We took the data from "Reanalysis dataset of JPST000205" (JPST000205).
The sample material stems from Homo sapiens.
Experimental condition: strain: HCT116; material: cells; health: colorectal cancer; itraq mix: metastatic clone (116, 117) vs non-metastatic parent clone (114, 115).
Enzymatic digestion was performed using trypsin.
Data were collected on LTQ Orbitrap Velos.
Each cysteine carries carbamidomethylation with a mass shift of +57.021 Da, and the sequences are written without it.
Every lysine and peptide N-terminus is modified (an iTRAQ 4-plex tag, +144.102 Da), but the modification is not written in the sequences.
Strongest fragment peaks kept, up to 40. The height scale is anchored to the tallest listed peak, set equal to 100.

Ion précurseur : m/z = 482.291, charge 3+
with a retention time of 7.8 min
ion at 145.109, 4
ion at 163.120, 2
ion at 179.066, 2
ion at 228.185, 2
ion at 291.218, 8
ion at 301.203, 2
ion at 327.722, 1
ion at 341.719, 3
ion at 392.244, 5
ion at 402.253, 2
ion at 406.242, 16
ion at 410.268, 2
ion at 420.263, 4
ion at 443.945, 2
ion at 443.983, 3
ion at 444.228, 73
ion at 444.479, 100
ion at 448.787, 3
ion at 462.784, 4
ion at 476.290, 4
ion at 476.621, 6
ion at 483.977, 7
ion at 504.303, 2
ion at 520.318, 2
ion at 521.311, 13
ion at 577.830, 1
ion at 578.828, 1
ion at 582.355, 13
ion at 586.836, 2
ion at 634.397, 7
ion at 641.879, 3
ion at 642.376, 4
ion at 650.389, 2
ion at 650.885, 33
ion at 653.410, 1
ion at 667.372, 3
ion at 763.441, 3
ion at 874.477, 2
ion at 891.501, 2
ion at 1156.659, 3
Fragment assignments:
m/z 291.218: y1+
m/z 420.263: y2+
m/z 521.311: y3+
m/z 634.397: y4+
m/z 763.441: y5+
m/z 891.501: y6+
m/z 582.355: y7++
m/z 341.719: b3++
m/z 406.242: b4++
m/z 462.784: b5++
m/z 577.830: b7++
m/z 402.253: y2-H2O+
m/z 874.477: y6-NH3+
m/z 504.303: b6-H2O++
m/z 476.290: p-H2O+++
m/z 476.621: p-NH3+++
m/z 145.109: intact tag
Peptide: HKQELTEK (prob. 0.99)
Modified residues: only the fixed ones
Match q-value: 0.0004
From protein: Rho-associated protein kinase 2 (ROCK2, O75116)
Residues: 957-964
Residues the ladder does not order: none